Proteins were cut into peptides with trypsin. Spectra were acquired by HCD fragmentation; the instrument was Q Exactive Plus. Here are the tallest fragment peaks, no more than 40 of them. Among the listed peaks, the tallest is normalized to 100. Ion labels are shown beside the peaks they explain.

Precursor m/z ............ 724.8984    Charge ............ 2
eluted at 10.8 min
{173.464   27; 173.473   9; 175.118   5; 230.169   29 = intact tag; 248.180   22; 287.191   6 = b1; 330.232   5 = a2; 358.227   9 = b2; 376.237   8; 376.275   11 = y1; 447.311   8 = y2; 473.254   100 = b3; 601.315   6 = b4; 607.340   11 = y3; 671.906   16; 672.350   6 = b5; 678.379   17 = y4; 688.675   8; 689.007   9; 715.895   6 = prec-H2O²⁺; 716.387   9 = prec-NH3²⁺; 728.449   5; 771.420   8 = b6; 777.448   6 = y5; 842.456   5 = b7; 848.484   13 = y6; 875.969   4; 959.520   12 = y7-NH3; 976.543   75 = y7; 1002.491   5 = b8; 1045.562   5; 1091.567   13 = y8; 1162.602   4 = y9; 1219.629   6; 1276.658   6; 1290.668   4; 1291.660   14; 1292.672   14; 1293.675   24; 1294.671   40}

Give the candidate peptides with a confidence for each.
1. [TMT6plex]-GAN[Deamidated]QAVAC[Carbamidomethyl]AK[TMT6plex] - very high, 99%

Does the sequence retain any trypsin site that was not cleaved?
The peptide contains none.

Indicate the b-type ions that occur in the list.
b1, b2, b3, b4, b5, b6, b7 and b8.